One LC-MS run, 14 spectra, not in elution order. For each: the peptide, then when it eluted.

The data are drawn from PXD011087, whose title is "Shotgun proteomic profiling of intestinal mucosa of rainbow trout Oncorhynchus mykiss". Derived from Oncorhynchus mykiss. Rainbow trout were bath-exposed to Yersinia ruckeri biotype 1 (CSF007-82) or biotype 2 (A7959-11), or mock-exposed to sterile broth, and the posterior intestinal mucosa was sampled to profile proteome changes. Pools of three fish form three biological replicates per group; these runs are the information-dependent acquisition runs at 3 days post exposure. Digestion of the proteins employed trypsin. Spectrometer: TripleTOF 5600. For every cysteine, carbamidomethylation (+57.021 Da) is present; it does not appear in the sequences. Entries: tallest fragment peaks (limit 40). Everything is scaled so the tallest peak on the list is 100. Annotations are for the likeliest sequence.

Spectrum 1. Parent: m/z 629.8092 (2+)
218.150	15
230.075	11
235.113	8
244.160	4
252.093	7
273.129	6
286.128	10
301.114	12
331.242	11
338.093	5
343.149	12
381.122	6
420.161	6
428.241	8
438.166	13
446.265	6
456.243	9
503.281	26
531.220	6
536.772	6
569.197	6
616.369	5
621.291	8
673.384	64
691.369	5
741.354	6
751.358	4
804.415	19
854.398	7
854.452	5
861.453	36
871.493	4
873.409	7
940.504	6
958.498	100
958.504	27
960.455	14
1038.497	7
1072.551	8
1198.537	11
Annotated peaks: 218.150 is y2 +AK, 446.265 is y4 +DI, 503.281 is y5 +G, 616.369 is y6 +I, 673.384 is y7 +G, 804.415 is y8 +M, 861.453 is y9 +G, 958.504 is y10 +P, 1072.551 is y11 +N, 536.772 is y11^2, 301.114 is b3 +ADN, 940.504 is y10-18, 438.166 is b5-17, 569.197 is b6-17, 621.291 is prec-17^2
Sequence: ADNPGMGIGDIAK (confidence 99%)
RT (min): 44.8

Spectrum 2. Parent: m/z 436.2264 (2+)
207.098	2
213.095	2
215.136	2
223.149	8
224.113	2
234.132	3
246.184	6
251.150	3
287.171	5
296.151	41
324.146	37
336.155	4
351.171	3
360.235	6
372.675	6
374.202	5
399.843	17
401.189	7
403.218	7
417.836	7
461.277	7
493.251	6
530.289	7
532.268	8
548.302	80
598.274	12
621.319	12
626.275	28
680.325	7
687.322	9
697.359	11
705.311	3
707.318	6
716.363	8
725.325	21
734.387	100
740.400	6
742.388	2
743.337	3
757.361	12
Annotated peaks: 246.184 is y2 +VK, 461.277 is y5 +TGG, 548.302 is y6 +S, 734.387 is y7 +W, 324.146 is b2 +HW, 626.275 is b6, 725.325 is b7 +V, 530.289 is y6-18, 716.363 is y7-18, 707.318 is b7-18, 296.151 is a2, 598.274 is a6
Sequence: HWSTGGVK (confidence 98%)
RT (min): 19.2

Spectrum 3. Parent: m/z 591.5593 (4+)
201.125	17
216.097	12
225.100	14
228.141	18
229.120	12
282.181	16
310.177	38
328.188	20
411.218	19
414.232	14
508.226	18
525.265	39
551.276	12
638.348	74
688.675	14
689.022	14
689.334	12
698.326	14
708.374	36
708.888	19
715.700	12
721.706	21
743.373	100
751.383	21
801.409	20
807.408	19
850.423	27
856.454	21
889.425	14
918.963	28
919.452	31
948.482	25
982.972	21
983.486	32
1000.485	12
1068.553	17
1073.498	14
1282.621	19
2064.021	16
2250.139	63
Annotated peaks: 310.177 is y2 +YK, 411.218 is y3 +T, 525.265 is y4 +N, 638.348 is y5 +L, 801.409 is y6 +Y, 948.482 is y7 +F, 850.423 is y14^2, 918.963 is y15^2 +H, 982.972 is y16^2 +Q, 2064.021 is y17 +V, 688.675 is y17^3, 721.706 is y18^3 +V, 2250.139 is y19 +S, 201.125 is b2 +IS, 708.374 is b13^2, 282.181 is b3-18, 216.097 is internal-NT, 225.100 is internal-HS, 414.232 is internal-SVVQ
Sequence: ISVVQHSERPAPNFYLNTYK (confidence 99%)
RT (min): 50.0

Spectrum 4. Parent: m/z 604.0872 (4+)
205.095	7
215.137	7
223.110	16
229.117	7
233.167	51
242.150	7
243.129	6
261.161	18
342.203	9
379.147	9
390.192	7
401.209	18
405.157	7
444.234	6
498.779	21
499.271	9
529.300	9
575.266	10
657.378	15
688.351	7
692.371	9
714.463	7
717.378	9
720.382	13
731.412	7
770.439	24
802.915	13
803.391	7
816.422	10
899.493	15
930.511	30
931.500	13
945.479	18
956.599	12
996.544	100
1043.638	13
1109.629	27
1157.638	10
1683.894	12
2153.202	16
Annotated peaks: 401.209 is y3 +PER, 529.300 is y4 +K, 657.378 is y5 +Q, 770.439 is y6 +I, 899.493 is y7 +E, 996.544 is y8 +P, 498.779 is y8^2, 1109.629 is y9 +L, 720.382 is y12^2 +CAV, 1683.894 is y14 +PF, 2153.202 is y18, 261.161 is b2 +FL, 233.167 is a2, 229.117 is internal-EV, 242.150 is internal-IQ, 342.203 is internal-LEV, 405.157 is internal-PFC, 575.266 is internal-PFCAV, 688.351 is internal-PFCAVL
Sequence: FLEVIKPFCAVLPEIQKPER (confidence 99%)
RT (min): 72.1

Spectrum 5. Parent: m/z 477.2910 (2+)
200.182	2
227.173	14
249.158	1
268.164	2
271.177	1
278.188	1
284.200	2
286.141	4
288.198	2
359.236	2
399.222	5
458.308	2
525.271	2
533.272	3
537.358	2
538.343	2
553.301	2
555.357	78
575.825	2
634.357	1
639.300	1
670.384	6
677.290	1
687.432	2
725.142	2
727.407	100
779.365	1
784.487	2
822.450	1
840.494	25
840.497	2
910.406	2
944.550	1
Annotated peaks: 288.198 is y2 +LR, 359.236 is y3 +A, 458.308 is y4 +V, 555.357 is y5 +P, 278.188 is y5^2, 670.384 is y6 +D, 727.407 is y7 +G, 840.494 is y8 +L, 227.173 is b2 +IL, 284.200 is b3 +G, 399.222 is b4 +D, 271.177 is y2-17, 538.343 is y5-17, 268.164 is internal-PVA, 286.141 is internal-LGD
Sequence: ILGDPVALR (confidence 99%)
RT (min): 49.4

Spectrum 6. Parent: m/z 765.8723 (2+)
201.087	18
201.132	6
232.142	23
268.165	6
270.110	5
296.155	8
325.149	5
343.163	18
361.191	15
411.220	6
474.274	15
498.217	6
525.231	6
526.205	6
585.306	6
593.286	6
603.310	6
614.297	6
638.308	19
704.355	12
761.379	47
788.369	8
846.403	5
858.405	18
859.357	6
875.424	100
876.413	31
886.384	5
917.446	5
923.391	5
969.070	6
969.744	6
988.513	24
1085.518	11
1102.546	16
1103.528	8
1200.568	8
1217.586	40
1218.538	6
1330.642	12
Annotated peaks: 232.142 is y2 +GR, 474.274 is y4 +IE, 603.310 is y5 +E, 704.355 is y6 +T, 761.379 is y7 +G, 875.424 is y8 +N, 988.513 is y9 +L, 1102.546 is y10 +N, 1217.586 is y11 +D, 1330.642 is y12 +L, 201.087 is b2 +EA, 585.306 is y5-18, 858.405 is y8-17, 1085.518 is y10-17, 1200.568 is y11-17, 296.155 is b3-18, 525.231 is b5-18, 526.205 is b5-17, 638.308 is b6-18, 343.163 is internal-LDN
Sequence: EALDNLNGTEIEGR (confidence 99%)
RT (min): 44.6

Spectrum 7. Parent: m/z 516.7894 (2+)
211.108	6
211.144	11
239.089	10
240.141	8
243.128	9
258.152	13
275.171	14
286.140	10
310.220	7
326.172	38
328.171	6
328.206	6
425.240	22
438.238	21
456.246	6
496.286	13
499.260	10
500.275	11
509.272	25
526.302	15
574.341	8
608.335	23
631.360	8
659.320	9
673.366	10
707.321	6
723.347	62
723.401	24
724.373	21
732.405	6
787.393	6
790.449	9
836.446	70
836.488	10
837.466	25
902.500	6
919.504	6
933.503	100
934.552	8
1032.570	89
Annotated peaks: 275.171 is y2 +QK, 438.238 is y3 +Y, 509.272 is y4 +A, 608.335 is y5 +V, 836.446 is y7 +ID, 933.503 is y8 +P, 425.240 is b4, 1032.570 is prec, 286.140 is internal-DVA, 326.172 is internal-PID
Sequence: VPIDVAYQK (confidence 99%)
RT (min): 38.2

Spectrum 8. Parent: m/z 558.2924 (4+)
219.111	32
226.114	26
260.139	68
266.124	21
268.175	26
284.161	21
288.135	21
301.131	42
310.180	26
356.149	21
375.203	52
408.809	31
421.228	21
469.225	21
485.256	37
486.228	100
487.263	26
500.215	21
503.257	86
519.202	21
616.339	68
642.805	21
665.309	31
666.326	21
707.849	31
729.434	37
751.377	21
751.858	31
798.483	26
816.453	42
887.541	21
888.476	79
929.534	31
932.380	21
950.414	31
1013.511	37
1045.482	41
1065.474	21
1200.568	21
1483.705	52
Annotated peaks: 375.203 is y3 +NNK, 503.257 is y4 +Q, 616.339 is y5 +I, 729.434 is y6 +L, 816.453 is y7 +S, 929.534 is y8 +L, 288.135 is b2 +TW, 950.414 is b7, 1200.568 is b9 +IH, 707.849 is b11^2 +TL, 751.377 is b12^2 +S, 486.228 is y4-17, 1045.482 is b8-18, 642.805 is b10-17^2, 1483.705 is b12-18, 260.139 is a2, 266.124 is internal-HQ, 301.131 is internal-YH
Sequence: TWYHQFSIHTLSLIQNNK (confidence 99%)
RT (min): 65.9

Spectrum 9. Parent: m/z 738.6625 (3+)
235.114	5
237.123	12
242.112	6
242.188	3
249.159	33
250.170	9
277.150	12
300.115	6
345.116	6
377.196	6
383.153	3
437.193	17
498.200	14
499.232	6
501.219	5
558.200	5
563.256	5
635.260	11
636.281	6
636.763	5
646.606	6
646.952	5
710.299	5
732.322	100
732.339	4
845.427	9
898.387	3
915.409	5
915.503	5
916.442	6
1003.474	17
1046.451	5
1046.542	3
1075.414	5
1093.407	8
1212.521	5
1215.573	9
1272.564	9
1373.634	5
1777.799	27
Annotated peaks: 635.260 is y4, 732.322 is y5 +P, 916.442 is y7 +AI, 1003.474 is y8 +S, 1215.573 is y10 +PD, 1272.564 is y11 +G, 1373.634 is y12 +T, 1777.799 is y16, 277.150 is b2 +YI, 437.193 is b3 +C, 249.159 is a2, 242.112 is internal-PSG
Sequence: YICPSGYTGPDSAIPHCYR (confidence 99%)
RT (min): 50.5

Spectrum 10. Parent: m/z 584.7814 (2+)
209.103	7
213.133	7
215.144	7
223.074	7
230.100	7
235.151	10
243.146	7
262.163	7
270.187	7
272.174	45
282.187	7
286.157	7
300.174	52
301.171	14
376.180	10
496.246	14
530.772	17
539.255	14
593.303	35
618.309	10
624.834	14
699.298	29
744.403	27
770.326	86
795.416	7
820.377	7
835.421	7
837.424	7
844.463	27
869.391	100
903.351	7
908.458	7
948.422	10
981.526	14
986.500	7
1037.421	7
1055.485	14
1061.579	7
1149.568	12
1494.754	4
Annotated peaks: 539.255 is y5, 699.298 is y6 +C, 770.326 is y7 +A, 869.391 is y8 +V, 1055.485 is y9 +W, 300.174 is b2 +LW, 272.174 is a2, 286.157 is internal-WV
Sequence: LWVACYSGGR (confidence 99%)
RT (min): 48.4

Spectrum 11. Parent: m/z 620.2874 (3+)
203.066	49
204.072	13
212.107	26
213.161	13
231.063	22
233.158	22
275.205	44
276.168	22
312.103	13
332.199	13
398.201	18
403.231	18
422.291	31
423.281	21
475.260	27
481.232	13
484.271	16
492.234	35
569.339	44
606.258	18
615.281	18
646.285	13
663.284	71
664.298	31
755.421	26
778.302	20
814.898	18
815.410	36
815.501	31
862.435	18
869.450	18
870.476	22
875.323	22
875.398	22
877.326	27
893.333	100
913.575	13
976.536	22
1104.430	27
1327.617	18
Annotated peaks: 275.205 is y2 +KK, 569.339 is y4 +FF, 755.421 is y5 +W, 869.450 is y6 +N, 814.898 is y13^2, 231.063 is b2 +DD, 778.302 is b7, 893.333 is b8 +D, 1104.430 is b10 +PN, 875.323 is b8-18, 203.066 is a2
Sequence: DDGNYRGDPNWFFKK (confidence 99%)
RT (min): 52.1

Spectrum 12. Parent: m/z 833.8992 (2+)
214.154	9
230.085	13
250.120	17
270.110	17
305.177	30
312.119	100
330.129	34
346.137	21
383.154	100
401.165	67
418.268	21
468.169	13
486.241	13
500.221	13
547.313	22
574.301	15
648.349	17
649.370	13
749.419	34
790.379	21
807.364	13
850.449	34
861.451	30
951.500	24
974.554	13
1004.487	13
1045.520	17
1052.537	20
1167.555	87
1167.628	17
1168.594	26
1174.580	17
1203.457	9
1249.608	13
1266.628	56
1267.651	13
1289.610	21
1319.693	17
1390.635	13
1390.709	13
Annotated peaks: 305.177 is y3 +SAK, 418.268 is y4 +I, 547.313 is y5 +E, 648.349 is y6 +T, 749.419 is y7 +T, 850.449 is y8 +T, 951.500 is y9 +T, 1052.537 is y10 +T, 1167.555 is y11 +D, 1266.628 is y12 +V, 330.129 is b3 +[Acetyl]-ADT, 401.165 is b4 +A, 1249.608 is y12-17, 1319.693 is y13-18, 312.119 is b3-18, 383.154 is b4-18
Sequence: [Acetyl]-ADTAVDTTTTTEISAK (confidence 90%)
RT (min): 42.8

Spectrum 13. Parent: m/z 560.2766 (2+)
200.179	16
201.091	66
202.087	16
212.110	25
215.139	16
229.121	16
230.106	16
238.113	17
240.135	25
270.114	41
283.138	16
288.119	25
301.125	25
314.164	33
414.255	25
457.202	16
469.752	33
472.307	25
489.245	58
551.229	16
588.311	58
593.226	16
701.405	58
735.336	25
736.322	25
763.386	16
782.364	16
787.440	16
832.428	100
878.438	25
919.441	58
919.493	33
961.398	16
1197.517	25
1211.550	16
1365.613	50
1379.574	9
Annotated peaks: 489.245 is y4, 588.311 is y5 +V, 701.405 is y6 +L, 832.428 is y7 +M, 201.091 is b2 +AE, 288.119 is b3 +S, 270.114 is b3-18
Sequence: AESMLVQADR (confidence 99%)
RT (min): 34.4

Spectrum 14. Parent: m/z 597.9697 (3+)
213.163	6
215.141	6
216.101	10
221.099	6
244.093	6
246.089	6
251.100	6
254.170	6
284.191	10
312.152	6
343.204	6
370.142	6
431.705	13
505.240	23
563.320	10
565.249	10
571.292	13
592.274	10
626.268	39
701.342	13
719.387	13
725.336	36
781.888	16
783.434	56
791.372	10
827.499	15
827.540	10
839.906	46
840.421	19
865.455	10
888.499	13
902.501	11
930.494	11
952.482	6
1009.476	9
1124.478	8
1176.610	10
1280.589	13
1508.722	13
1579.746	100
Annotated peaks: 626.268 is y4, 725.336 is y5 +V, 431.705 is y6^2 +H, 1009.476 is y7 +F, 505.240 is y7^2, 1124.478 is y8 +D, 1280.589 is y9 +R, 1508.722 is y11 +LD, 1579.746 is y12 +A, 839.906 is y13^2 +V, 213.163 is b2 +IV, 284.191 is b3 +A, 783.434 is b7, 930.494 is b8 +F, 902.501 is a8
Sequence: IVALDRDFHVQCYR (confidence 99%)
RT (min): 49.6